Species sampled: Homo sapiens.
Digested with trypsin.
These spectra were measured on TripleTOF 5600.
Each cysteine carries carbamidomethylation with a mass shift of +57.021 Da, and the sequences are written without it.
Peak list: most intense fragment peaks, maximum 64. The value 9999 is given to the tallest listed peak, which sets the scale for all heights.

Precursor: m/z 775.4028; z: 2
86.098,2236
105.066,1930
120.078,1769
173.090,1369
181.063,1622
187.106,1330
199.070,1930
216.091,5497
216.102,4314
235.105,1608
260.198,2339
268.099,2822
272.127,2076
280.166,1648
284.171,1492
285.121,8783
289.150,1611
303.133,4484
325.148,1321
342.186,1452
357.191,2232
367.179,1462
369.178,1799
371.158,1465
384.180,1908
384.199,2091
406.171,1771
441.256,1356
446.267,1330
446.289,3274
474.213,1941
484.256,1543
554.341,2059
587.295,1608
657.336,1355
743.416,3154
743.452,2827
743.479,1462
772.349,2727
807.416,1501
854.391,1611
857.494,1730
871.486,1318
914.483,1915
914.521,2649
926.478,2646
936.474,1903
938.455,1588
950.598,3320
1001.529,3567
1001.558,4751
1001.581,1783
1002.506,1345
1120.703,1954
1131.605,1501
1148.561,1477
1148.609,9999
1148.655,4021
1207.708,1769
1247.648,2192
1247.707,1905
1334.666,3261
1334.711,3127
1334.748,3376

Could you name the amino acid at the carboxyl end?
That is lysine (K).

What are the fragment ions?
260.20 y2 | 743.45 y6 | 857.49 y7 | 914.52 y8 | 1001.53 y9 | 1148.61 y10 | 1247.71 y11 | 1334.71 y12 | 216.10 b2 | 303.13 b3 | 1131.61 y10-NH3 | 199.07 b2-NH3 | 285.12 b3-H2O | 406.17 int FSGN | 484.26 int PSIW | 86.10 imm L/I | 120.08 imm F

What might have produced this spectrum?
#1 SQSVFSGNPSIWLK (confidence 99%)

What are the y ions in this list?
y2, y6, y7, y8, y9, y10, y11 and y12.

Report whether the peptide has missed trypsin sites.
No.

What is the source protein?
Transmembrane protein 214 (TMEM214, Q6NUQ4), residues 130 to 143.

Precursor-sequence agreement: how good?
m/z calculated: 775.4041. Resulting error: -1.7 ppm.